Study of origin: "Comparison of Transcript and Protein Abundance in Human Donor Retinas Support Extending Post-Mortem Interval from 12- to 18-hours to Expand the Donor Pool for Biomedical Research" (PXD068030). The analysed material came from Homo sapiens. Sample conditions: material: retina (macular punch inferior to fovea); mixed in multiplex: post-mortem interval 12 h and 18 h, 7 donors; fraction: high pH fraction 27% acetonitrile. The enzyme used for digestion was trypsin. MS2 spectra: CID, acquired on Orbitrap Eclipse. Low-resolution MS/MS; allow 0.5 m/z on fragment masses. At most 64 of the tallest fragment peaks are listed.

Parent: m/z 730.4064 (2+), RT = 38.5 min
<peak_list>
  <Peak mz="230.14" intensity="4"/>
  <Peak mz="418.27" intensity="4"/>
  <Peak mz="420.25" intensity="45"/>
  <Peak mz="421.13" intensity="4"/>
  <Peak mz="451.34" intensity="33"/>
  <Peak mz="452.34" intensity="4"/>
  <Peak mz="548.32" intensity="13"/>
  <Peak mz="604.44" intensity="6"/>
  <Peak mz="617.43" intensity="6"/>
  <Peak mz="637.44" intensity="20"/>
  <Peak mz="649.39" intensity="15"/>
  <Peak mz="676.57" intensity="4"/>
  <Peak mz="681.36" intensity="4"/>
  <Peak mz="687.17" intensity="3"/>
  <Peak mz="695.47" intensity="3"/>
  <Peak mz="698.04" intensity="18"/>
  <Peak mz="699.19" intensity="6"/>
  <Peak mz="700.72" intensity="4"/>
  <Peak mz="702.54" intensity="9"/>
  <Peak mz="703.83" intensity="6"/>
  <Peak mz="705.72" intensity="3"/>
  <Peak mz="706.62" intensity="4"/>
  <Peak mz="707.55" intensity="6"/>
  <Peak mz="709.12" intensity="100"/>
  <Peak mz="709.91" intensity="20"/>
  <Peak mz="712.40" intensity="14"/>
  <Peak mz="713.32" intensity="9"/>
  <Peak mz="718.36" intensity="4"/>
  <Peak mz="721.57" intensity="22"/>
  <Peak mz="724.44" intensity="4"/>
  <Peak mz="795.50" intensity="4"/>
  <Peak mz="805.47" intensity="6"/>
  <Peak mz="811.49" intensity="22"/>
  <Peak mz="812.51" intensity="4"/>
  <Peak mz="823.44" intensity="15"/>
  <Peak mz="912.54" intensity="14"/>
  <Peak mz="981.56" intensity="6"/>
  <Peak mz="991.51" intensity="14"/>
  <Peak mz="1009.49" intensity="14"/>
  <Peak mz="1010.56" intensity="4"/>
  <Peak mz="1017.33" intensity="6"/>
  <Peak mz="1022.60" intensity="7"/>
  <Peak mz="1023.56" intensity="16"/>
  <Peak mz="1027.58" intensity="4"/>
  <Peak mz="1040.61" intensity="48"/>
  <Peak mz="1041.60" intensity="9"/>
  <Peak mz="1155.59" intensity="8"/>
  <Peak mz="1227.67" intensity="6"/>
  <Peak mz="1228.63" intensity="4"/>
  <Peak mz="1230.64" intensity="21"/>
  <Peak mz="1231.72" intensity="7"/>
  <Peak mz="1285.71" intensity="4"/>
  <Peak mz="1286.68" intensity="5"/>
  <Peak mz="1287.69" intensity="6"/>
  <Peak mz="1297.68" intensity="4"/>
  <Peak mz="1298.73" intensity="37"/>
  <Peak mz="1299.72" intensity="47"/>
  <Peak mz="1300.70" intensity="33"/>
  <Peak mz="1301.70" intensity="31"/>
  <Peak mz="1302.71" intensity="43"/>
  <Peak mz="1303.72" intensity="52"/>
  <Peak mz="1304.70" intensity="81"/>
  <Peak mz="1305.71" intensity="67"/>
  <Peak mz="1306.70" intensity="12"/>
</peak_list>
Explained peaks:
420.25	b1
421.13	b1 isotope
451.34	y1
452.34	y1 isotope
548.32	b2
637.44	y2
649.39	b3
718.36	b4-18
721.57	precursor-18^2
724.44	y3
795.50	a5
805.47	b5-18
811.49	y4
812.51	y4 isotope
823.44	b5
912.54	y5
981.56	a6
991.51	b6-18
1009.49	b6
1010.56	b6 isotope
1022.60	y6-18
1023.56	y6-17
1040.61	y6
1041.60	y6 isotope
Putative peptide: (tmtpro)-DQTSSWK(tmtpro)
Estimated probability: 99%
Modified residues: a TMTpro tag on the N-terminus and a TMTpro tag on K7; Theoretical neutral mass: 1458.7964 Da; Share of listed intensity explained: 33%; Bond coverage: 6 of 6; Protein's organism: Homo sapiens; Neutral mass: 1458.798 Da; Order not shown by the fragments: none